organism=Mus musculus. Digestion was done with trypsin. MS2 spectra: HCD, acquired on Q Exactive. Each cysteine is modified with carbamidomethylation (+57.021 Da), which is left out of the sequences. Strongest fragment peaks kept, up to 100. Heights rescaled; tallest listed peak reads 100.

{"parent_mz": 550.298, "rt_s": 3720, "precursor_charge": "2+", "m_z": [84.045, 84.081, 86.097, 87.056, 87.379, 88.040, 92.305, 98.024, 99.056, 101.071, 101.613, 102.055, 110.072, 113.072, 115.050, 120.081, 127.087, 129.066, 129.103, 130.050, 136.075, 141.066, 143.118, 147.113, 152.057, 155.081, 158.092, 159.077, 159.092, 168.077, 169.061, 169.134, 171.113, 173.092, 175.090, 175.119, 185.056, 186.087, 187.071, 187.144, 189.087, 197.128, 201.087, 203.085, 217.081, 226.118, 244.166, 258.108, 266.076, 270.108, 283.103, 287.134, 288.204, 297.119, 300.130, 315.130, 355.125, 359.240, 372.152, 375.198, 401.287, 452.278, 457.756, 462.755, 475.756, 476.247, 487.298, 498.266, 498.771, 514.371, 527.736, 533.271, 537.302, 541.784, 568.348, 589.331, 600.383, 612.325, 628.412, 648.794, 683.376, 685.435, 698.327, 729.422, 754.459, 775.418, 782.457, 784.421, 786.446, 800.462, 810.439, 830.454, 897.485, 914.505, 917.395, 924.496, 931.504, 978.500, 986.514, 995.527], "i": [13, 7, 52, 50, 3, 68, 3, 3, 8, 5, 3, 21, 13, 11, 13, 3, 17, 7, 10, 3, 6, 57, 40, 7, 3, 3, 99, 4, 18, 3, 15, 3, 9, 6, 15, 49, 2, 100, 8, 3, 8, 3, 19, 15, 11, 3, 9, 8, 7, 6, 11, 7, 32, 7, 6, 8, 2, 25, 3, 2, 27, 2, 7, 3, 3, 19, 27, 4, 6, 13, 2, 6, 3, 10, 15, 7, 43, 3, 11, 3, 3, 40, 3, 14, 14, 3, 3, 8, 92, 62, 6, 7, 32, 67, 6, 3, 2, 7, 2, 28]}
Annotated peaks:
| m/z | ion |
|---|---|
| 84.045 | immonium E-H2O |
| 84.081 | immonium K-NH3 |
| 86.097 | immonium L/I |
| 87.056 | a1 |
| 101.071 | immonium Q |
| 102.055 | immonium E |
| 129.103 | y1-H2O |
| 147.113 | y1 |
| 158.092 | a2 |
| 168.077 | b2-H2O |
| 169.061 | b2-NH3 |
| 186.087 | b2 |
| 258.108 | internal AEG |
| 287.134 | a3 |
| 297.119 | b3-H2O |
| 315.130 | b3 |
| 355.125 | b4-NH3 |
| 372.152 | b4 |
| 457.756 | y8++ |
| 541.784 | parent-NH3++ |
| 897.485 | y8-NH3 |
| 914.505 | y8 |
Top candidate: NAEGSLPQRK (prob. 0.85)
Modified residues: none | Calculated mass: 1098.5782 Da | Protein match: Guanylate cyclase soluble subunit alpha-1 (Gucy1a1, Q9ERL9) | Residues: 54-63 | Protein's organism: Mus musculus